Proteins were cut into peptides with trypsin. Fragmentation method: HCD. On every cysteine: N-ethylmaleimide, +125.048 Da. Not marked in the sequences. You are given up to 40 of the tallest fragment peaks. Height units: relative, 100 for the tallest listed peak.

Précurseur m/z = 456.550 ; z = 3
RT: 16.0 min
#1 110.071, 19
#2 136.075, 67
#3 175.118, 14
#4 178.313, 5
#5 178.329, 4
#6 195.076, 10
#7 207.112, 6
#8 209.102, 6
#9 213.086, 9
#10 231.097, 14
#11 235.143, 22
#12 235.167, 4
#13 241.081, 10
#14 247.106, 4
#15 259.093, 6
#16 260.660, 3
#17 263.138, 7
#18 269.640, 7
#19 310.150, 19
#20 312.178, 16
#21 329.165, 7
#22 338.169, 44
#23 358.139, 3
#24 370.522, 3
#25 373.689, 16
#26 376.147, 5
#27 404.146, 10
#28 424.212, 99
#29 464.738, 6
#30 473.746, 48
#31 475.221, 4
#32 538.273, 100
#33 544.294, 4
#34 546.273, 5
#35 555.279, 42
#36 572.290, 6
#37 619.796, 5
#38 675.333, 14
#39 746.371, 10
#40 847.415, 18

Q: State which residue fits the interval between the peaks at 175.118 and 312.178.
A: That is a gap of 137.060, so it matches histidine (H) (residue mass 137.059).

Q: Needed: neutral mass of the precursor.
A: 1366.628 Da, i.e. (m/z − 1.00728) × 3.

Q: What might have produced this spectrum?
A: EEYVTAHPEHR
Conf.: secure, 99%
Other possibilities: none

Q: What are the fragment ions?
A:
y4 538.273
y7++ 424.212
Imm-Y 136.075
y8++ 473.746
y5++ 338.169
y9++ 555.279
internal YV-CO 235.143
Imm-H 110.071
internal TAH 310.150
y7 847.415
y2 312.178
y6++ 373.689
y1 175.118
y5 675.333
a2 231.097
b2-H2O 241.081
b3-H2O 404.146
y6 746.371
internal YV 263.138
y5-H2O++ 329.165
y4++ 269.640
b2 259.093
internal AH 209.102
y8-H2O++ 464.738
y10++ 619.796
y9-H2O++ 546.273
y9+++ 370.522